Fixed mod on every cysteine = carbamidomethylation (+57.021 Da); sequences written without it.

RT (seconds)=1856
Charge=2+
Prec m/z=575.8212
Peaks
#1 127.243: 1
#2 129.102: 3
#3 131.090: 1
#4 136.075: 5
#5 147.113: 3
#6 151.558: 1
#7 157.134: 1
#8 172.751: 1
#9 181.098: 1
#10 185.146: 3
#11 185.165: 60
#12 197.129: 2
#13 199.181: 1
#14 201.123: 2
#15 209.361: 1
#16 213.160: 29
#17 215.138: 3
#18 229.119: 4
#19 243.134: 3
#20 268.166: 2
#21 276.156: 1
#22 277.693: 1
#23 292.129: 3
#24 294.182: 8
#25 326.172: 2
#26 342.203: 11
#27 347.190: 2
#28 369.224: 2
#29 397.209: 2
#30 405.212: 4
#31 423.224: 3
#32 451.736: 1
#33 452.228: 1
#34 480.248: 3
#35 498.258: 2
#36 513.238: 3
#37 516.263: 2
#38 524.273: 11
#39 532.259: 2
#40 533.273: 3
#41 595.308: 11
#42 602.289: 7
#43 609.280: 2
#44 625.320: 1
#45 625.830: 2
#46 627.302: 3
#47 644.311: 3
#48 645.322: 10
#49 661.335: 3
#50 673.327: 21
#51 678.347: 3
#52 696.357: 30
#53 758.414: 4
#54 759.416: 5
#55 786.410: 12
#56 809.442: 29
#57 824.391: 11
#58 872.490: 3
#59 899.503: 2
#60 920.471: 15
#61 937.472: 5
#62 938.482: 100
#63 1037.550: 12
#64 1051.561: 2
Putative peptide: LVELTATEFK (0.99)
Molecular formula: C53H87N11O17 | Calculated monoisotopic mass: 1149.6281 Da | Error: -0.3 ppm | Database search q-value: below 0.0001 | Protein: Putative transcriptional regulatory protein TcrX (tcrX, A0A0D8FY53) | Order taken from the database: none
Annotated peaks: 129.102 y1-H2O, 147.113 y1, 185.165 a2, 197.129 LT-H2O internal, 201.123 VE-CO internal, 213.160 b2, 215.138 LT internal, 229.119 VE internal, 243.134 EL internal, 294.182 y2, 342.203 b3, 405.212 y3-H2O, 423.224 y3, 524.273 y4, 595.308 y5, 678.347 y6-H2O, 696.357 y6, 809.442 y7, 920.471 y8-H2O, 938.482 y8, 1037.550 y9

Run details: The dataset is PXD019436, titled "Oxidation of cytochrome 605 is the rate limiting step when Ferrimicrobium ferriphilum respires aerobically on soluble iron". Organism of origin: Ferrimicrobium acidiphilum DSM 19497. Conditions of this sample: strain: DSM 19497; material: cells. The protease used was trypsin. The fragmentation method was HCD, and the measurements were made on Orbitrap Fusion.